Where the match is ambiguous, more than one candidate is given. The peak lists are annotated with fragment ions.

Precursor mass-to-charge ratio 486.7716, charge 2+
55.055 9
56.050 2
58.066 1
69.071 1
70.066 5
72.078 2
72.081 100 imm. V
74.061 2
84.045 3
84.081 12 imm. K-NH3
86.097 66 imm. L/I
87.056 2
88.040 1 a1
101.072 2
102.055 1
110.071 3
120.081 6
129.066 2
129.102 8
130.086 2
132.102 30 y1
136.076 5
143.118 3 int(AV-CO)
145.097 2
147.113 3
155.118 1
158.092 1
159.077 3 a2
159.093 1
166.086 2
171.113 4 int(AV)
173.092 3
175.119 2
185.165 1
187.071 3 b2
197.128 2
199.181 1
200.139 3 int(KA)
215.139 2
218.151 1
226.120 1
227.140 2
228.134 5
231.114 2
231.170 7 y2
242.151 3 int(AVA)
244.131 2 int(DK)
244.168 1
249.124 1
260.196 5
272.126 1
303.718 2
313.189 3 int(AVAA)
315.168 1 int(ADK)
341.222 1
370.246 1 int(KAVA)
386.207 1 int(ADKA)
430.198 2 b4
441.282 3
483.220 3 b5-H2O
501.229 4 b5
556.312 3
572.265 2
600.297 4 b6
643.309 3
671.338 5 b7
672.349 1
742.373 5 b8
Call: DADKAVAAVL, secure
Formula: C42H73N11O15
Intensity explained: 70%
Cleavages seen: 7 of 9
Protein match: DNA-binding protein HU (FTRO_0011000, A0A3F3H072)
Protein positions: 21-30
Neutral mass: 971.529 Da
Specificity: one end was not made by the enzyme
Order not fixed by the main ion series: D1-A2, D3-K4

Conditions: The sample material stems from Fructobacillus tropaeoli. Sample conditions: strain: CRL 2034; material: cell-free extract; medium: MRSf; time: 24 h growth; extract: size-exclusion chromatography selenium peak fraction, trypsin digest. Protein cleavage by trypsin. Fragmentation was carried out by HCD, with Q Exactive HF as the instrument.